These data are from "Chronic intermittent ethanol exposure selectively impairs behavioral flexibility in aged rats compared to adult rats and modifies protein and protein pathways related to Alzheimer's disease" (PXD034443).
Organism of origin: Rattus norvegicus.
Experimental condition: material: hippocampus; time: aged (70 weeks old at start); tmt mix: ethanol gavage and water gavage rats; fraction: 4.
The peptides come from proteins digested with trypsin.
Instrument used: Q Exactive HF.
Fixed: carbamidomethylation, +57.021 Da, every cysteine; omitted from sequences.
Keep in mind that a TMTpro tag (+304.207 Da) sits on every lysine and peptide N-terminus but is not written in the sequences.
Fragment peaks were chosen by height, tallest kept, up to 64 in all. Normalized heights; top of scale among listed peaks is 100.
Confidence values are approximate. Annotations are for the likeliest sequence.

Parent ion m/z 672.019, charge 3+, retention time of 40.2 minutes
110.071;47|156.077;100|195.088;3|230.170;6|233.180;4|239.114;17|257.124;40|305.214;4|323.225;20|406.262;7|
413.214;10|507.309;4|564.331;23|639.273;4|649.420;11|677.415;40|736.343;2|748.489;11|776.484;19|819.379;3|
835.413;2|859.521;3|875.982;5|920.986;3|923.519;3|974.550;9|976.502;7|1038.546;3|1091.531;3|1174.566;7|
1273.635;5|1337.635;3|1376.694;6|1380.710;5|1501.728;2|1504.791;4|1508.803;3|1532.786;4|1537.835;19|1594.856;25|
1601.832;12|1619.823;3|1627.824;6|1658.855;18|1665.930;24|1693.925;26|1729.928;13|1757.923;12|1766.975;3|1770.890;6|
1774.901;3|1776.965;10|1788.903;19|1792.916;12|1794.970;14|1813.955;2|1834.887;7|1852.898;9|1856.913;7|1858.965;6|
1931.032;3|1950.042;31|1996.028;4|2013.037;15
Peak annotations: no assignments
Likeliest peptide: no peptide assigned
Neutral mass: 2013.035 Da